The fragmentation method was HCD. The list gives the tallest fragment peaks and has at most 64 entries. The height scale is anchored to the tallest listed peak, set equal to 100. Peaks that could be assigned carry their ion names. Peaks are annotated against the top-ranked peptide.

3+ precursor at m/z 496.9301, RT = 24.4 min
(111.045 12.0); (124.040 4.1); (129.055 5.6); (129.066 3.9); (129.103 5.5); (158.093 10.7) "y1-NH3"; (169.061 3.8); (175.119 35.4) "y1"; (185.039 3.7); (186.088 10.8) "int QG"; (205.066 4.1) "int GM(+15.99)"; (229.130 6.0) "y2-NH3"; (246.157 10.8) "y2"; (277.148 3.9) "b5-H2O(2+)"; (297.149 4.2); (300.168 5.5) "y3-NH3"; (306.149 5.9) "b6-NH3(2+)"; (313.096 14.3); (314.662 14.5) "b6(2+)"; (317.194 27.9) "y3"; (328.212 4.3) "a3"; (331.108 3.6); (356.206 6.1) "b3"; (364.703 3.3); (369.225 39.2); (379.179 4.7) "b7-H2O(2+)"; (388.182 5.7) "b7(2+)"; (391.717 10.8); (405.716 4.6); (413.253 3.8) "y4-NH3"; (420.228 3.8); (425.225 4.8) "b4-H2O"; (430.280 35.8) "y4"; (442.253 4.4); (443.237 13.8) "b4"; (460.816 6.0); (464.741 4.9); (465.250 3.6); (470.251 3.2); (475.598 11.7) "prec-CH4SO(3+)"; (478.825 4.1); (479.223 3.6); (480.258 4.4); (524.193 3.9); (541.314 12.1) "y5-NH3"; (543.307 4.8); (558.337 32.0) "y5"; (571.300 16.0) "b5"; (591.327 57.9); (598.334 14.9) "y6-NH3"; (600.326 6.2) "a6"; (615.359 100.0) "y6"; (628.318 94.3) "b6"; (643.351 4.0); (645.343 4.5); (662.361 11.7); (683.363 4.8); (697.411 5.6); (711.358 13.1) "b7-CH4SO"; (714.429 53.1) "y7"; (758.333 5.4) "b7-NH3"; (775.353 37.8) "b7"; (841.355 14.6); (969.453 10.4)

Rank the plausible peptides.
RQASQGM(+15.99)VGQLAAR
Probability correct: 0.99
Lower-ranked matches: n/a

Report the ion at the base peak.
m/z 615.359 is due to y6, that is, the last 6 residues (GQLAAR), charge 1+.

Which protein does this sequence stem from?
RuvB-like 2 (RUVBL2, Q9Y230), residues 40 to 53.